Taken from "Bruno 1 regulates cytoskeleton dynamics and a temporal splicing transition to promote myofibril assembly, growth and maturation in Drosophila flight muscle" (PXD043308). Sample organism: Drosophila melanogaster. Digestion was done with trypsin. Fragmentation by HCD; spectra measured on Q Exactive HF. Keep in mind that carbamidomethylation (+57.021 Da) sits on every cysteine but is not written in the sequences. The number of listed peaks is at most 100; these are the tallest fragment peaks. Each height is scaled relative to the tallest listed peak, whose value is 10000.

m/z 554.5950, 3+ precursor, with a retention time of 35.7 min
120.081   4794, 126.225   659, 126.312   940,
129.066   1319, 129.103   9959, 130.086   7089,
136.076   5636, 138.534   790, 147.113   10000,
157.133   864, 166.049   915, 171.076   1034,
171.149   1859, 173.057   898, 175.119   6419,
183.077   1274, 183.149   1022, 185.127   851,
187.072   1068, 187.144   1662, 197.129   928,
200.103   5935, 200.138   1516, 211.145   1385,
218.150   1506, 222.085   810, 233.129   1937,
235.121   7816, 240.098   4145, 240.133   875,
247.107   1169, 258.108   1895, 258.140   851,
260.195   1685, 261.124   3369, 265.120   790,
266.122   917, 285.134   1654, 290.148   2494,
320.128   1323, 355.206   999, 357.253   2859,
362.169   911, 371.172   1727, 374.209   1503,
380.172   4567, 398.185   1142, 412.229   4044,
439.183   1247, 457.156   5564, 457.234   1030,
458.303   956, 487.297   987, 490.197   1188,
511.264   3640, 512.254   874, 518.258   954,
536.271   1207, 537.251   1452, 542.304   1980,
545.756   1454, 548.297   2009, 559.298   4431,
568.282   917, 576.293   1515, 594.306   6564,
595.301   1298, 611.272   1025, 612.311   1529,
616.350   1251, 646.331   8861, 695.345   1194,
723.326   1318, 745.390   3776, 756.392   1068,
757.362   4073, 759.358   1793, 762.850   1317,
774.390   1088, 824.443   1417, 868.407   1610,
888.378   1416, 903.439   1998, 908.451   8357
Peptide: HPYLTM[Oxidation]EQSFGHAK
Confidence: high
Mods: oxidation on M6 | Formula: C74H108N20O22S | Monoisotopic mass: 1660.7668 Da | Mass error: -2.2 ppm | Bond coverage: 13 of 13 | Species: Drosophila melanogaster | Order not shown by the fragments: none
Fragment ions:
y1: 147.113
y1-H2O: 129.103
y6: 646.331
b2: 235.121
y1-NH3: 130.086
b5-H2O: 594.306
immonium Y: 136.076
immonium F: 120.081
b6^2: 380.172
y5: 559.298
internal EQ-H2O: 240.098
y7-NH3: 757.362
y4: 412.229
b4: 511.264
internal PY: 261.124
y8: 903.439
internal PY-CO: 233.129
internal EQ: 258.108
b6: 759.358
b6-H2O^2: 371.172
b5: 612.311
y2-H2O: 200.138
y2: 218.150
internal PYL: 374.209
b7: 888.378
y13^2: 762.850
b3: 398.185
y7: 774.390
y7-H2O: 756.392
y3: 355.206
internal GHA: 266.122